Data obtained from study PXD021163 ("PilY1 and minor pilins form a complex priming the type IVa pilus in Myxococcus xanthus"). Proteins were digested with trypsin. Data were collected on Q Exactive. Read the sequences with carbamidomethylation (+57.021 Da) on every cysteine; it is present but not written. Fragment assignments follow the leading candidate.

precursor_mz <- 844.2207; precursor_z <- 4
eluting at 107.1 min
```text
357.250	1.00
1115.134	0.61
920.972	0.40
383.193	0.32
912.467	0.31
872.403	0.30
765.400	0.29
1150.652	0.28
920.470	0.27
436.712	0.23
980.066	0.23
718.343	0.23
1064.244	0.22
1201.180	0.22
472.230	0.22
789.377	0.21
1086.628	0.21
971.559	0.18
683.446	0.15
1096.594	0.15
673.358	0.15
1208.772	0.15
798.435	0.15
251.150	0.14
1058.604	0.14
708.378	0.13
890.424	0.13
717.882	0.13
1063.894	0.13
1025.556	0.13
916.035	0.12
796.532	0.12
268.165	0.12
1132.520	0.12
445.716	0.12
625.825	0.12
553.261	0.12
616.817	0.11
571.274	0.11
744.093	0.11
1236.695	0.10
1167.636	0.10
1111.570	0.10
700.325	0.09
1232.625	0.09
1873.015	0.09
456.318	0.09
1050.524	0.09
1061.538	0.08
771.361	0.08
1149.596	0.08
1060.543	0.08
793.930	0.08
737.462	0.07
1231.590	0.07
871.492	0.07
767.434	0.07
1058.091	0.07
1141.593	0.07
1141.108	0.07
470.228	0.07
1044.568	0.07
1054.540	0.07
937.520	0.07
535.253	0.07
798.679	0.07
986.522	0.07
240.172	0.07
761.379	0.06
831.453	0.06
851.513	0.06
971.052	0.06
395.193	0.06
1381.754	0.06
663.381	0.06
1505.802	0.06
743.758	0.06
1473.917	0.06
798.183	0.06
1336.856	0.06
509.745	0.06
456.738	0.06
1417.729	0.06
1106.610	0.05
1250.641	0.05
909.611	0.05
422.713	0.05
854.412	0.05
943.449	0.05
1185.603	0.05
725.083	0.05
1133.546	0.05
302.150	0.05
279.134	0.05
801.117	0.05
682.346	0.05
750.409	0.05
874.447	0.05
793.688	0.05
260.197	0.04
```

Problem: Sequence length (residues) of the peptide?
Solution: Length: 33 residues.

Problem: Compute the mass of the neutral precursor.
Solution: (m/z − 1.00728) × 4 = 3372.854 Da.

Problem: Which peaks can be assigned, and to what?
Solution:
260.197  y2
357.250  y3
456.318  y4
683.446  y6
796.532  y7
909.611  y8
1208.772  y11
1336.856  y12
1473.917  y13
737.462  y13++
851.513  y15++
916.035  y16++
980.066  y17++
1086.628  y20++
1115.134  y21++
743.758  y21+++
1150.652  y22++
767.434  y22+++
1201.180  y23++
801.117  y23+++
1236.695  y24++
798.183  y31++++
971.052  y17-H2O++
971.559  y17-NH3++
1106.610  y21-NH3++
268.165  internal-LPG
383.193  internal-PGID
470.228  internal-PGIDS
571.274  internal-PGIDST
744.093  y21+++ isotope
798.435  y31++++ isotope

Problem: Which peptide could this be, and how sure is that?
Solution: ALPGIDSTFATAGGGVQEEVHKGELLINLVPLK
Confidence: highly likely, 90%